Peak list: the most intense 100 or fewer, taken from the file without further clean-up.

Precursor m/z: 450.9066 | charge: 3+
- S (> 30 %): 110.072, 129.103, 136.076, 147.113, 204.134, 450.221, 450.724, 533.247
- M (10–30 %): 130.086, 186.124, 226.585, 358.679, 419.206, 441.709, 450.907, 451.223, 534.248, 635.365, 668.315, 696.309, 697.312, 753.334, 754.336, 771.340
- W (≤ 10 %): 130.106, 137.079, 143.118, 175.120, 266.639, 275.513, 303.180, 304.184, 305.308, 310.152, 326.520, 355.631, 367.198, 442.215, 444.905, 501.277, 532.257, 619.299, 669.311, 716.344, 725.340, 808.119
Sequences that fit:
* IRDIHPSHYGR	90%
Mods: none | Bonds covered: 4 of 10 | Order not fixed by the main ion series: I1-H5, H8-G10
Peak assignments:
- 110.07: imm H
- 136.08: imm Y
- 137.08: imm Y isotope
- 175.12: y1
- 266.64: y4++
- 310.15: y5++
- 358.68: y6++
- 444.91: precursor-H2O+++
- 450.91: precursor+++
- 532.26: y4
- 619.30: y5
- 635.37: b5
- 716.34: y6

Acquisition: Origin (species): Arabidopsis thaliana. Conditions of this sample: strain: Col-0; genotype: wild type; treatment: 15N metabolic labelling. The peptides result from digestion with trypsin. Fragmentation was carried out by HCD, with Orbitrap Exploris 240 as the instrument.